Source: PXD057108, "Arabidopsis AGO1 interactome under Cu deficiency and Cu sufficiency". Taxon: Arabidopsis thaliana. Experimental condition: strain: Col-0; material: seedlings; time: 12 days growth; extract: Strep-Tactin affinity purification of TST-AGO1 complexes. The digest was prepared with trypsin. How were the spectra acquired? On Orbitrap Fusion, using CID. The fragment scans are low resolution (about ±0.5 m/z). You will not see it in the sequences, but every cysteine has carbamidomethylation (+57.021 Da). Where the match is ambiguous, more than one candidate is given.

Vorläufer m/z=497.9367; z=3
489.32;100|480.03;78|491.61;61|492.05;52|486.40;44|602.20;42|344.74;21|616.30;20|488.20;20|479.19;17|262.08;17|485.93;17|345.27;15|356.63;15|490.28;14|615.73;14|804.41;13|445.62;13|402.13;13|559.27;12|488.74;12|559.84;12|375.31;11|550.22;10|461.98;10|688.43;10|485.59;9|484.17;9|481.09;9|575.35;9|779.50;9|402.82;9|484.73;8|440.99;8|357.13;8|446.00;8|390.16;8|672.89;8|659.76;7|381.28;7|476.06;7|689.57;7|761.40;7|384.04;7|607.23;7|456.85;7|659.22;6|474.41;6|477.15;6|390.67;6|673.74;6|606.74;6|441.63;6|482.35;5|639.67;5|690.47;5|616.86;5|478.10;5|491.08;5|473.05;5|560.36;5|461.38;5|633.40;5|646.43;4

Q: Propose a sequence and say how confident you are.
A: {"SRPSFLDSLNISR": "very high"}

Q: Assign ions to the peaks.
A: y2+ = 262.08, y3+ = 375.31, y4+ = 489.32, y5+ = 602.20, y7+ = 804.41, b5+ = 575.35, b6+ = 688.43, b6++ = 344.74, b7++ = 402.13, b8++ = 445.62, b10++ = 559.27, y3-H2O+ = 357.13, b11++ or y11-H2O++ = 615.73, precursor-H2O+++ = 492.05, y4+ 13C = 490.28